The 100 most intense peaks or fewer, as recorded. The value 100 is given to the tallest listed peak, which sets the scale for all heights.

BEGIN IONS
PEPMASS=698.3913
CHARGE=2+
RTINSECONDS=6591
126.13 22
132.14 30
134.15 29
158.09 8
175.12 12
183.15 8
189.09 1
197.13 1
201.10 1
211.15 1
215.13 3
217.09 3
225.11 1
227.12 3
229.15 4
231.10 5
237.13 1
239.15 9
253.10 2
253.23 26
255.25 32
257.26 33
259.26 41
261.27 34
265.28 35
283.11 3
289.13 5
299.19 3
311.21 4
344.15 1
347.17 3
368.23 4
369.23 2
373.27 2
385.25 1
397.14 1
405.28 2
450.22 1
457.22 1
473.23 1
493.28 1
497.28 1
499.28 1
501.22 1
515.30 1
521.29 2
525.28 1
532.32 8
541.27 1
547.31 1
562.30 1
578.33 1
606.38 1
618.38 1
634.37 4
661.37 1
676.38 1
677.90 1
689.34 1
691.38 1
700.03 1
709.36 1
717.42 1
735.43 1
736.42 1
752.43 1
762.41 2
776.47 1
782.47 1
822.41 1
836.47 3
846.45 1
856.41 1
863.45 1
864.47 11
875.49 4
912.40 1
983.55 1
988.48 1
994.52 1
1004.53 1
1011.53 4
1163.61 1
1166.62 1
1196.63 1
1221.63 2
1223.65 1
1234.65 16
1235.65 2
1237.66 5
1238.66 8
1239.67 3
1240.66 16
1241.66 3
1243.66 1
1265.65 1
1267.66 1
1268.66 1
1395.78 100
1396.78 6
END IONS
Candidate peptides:
  [TMTpro]-SELTEFPLR (0.90)
Modifications: a TMTpro tag on the N-terminus
Molecular formula: C57[13C]7H103N13[15N]2O19
Calculated mass: 1394.7730 Da
Precursor error: -3.6 ppm
Intensity explained: 42%
Cleavages seen: 6 of 8
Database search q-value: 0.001
Cleavage: one end was not made by the enzyme
Stretches of unproven order: S1-E2, P7-L8
Peak annotations: 126.13 -> reporter, 132.14 -> reporter, 134.15 -> reporter, 158.09 -> y1-NH3, 175.12 -> y1, 368.23 -> y3-NH3, 369.23 -> y3-NH3 iso1, 385.25 -> y3, 515.30 -> y4-NH3, 521.29 -> b2, 532.32 -> y4, 606.38 -> a3, 634.37 -> b3, 661.37 -> y5, 762.41 -> y6, 836.47 -> a5, 846.45 -> b5-H2O, 864.47 -> b5, 875.49 -> y7, 1011.53 -> b6, 1395.78 -> precursor, 1396.78 -> precursor iso1

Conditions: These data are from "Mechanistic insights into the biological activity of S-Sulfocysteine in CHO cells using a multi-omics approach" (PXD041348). The analysed material came from Cricetulus griseus. Protein cleavage by trypsin. The experiment used timsTOF Pro as its mass spectrometer.